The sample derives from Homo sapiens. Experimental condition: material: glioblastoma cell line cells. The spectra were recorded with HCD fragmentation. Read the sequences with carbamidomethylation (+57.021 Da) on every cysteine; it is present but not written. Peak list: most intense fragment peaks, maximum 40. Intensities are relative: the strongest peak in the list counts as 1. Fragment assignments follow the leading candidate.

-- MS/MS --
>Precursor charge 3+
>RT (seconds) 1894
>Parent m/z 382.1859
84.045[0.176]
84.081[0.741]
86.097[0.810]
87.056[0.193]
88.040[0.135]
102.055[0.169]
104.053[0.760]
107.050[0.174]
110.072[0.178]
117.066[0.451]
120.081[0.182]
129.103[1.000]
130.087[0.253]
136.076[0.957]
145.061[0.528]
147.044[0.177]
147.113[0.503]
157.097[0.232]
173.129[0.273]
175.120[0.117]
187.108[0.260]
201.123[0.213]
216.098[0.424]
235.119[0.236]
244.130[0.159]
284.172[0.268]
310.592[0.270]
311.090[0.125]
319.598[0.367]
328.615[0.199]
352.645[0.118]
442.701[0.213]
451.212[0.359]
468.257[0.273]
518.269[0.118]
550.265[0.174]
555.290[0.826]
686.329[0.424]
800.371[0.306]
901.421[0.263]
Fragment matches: {"imm(K-NH3)": 84.081, "imm(N)": 87.056, "imm(M)": 104.053, "imm(H)": 110.072, "a(2)": 117.066, "y(1)-H2O": 129.103, "y(1)-NH3": 130.087, "b(2)": 145.061, "y(1)": 147.113, "internal-GV": 157.097, "internal-VT-CO": 173.129, "internal-VT": 201.123, "internal-TN": 216.098, "internal-PH": 235.119, "b(3)": 244.130, "y(2)": 284.172, "y(8)-NH3++": 442.701, "y(8)++": 451.212, "y(4)": 468.257, "y(5)": 555.290, "y(6)": 686.329, "y(7)": 800.371, "y(8)": 901.421}
Proposed peptide: SGVTNMSSPHK (99%)
Modifications: none; Monoisotopic mass: 1143.5343 Da; Precursor mass error: +1.4 ppm; Cleavages seen: 8 of 10; Protein match: TBC1 domain family member 13 (TBC1D13, Q9NVG8); Residues: 177-187; Precursor neutral mass: 1143.536 Da